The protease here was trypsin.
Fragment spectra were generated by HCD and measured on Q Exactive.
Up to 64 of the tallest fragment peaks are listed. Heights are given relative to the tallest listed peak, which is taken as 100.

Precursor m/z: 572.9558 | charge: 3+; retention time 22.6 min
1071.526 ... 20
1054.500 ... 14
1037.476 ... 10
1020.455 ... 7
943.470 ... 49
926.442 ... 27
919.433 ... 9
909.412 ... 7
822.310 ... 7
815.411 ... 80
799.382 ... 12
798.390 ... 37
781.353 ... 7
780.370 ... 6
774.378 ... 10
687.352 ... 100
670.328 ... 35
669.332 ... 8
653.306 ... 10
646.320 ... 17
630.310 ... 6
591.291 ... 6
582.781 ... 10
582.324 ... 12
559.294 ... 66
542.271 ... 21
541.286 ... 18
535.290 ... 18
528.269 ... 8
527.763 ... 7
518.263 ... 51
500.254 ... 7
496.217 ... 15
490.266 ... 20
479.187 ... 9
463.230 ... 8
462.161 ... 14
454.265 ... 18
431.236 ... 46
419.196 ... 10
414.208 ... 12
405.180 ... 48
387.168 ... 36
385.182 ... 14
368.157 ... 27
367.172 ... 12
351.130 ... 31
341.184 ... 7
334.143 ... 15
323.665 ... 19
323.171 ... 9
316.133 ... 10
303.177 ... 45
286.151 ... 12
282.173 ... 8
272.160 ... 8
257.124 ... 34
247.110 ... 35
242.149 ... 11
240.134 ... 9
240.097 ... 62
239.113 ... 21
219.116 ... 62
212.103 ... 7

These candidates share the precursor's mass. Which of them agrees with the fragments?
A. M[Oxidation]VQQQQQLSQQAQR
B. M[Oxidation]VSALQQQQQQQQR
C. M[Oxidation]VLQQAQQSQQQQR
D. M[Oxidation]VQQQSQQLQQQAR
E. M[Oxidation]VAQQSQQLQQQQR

Candidate B, M[Oxidation]VSALQQQQQQQQR. Per candidate, the matched b and y ions number 2 for A, 13 for B, 8 for C, 1 for D and 5 for E.

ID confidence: firm, 99%
Annotated peaks: a2 219.116; LQ internal 242.149; b2 247.110; QQ internal 257.124; SAL internal 272.160; y2-NH3 286.151; y2 303.177; b3-H2O 316.133; b3 334.143; b4-CH4SO 341.184; QQQ internal 385.182; b4-H2O 387.168; b4 405.180; y3-NH3 414.208; y3 431.236; b5-CH4SO 454.265; a5 490.266; b5-H2O 500.254; b5 518.263; y4-H2O 541.286; y4-NH3 542.271; y4 559.294; b6-CH4SO 582.324; b6 646.320; y5-NH3 670.328; y5 687.352; b7 774.378; y6-NH3 798.390; y6 815.411; y7-NH3 926.442; y7 943.470; y8-NH3 1054.500; y8 1071.526